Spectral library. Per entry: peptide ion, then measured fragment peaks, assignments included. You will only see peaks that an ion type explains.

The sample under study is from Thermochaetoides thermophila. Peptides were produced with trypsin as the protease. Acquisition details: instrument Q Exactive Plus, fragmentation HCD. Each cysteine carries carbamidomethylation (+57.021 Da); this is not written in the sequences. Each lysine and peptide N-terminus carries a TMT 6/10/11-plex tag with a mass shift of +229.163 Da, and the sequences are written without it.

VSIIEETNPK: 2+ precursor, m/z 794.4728
[230.170,72] "intact tag"
[301.243,29] "a1"
[329.238,45] "b1"
[376.275,14] "y1"
[388.274,3] "a2"
[398.259,2] "b2-H2O"
[416.270,36] "b2"
[473.327,100] "y2"
[501.358,15] "a3"
[511.342,7] "b3-H2O"
[529.353,37] "b3"
[570.341,4] "y3-NH3"
[587.371,19] "y3"
[614.443,3] "a4"
[642.438,33] "b4"
[688.418,23] "y4"
[743.484,4] "a5"
[771.480,31] "b5"
[785.466,19] "prec-H2O++"
[785.964,29] "prec-NH3++"
[799.450,3] "y5-H2O"
[817.461,19] "y5"
[872.529,6] "a6"
[900.523,26] "b6"
[928.491,4] "y6-H2O"
[946.503,32] "y6"
[973.579,3] "a7"
[983.561,4] "b7-H2O"
[1001.571,18] "b7"
[1059.587,26] "y7"
[1087.617,6] "a8"
[1097.605,9] "b8-H2O"
[1115.612,34] "b8"
[1172.669,8] "y8"
[1241.694,2] "y9-H2O"
[1242.677,4] "y9-NH3"
[1259.704,30] "y9"
Reliability: 99%

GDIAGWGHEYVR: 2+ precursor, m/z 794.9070
[110.071,47] "imm. H"
[136.075,17] "imm. Y"
[175.119,50] "y1"
[230.170,100] "intact tag"
[402.217,58] "b2"
[437.249,20] "y3"
[512.263,19] "b8++"
[515.302,21] "b3"
[576.784,48] "b9++"
[586.339,20] "b4"
[643.362,20] "b5"
[658.316,27] "b10++"
[760.369,11] "y6"
[785.906,13] "prec-H2O++"
[786.396,45] "prec-NH3++"
[801.447,19] "a6"
[829.440,21] "b6"
[886.459,44] "b7"
[946.453,10] "y7"
[1003.472,19] "y8"
[1023.523,10] "b8"
[1074.502,33] "y9"
[1152.563,17] "b9"
[1187.593,48] "y10"
Reliability: 99%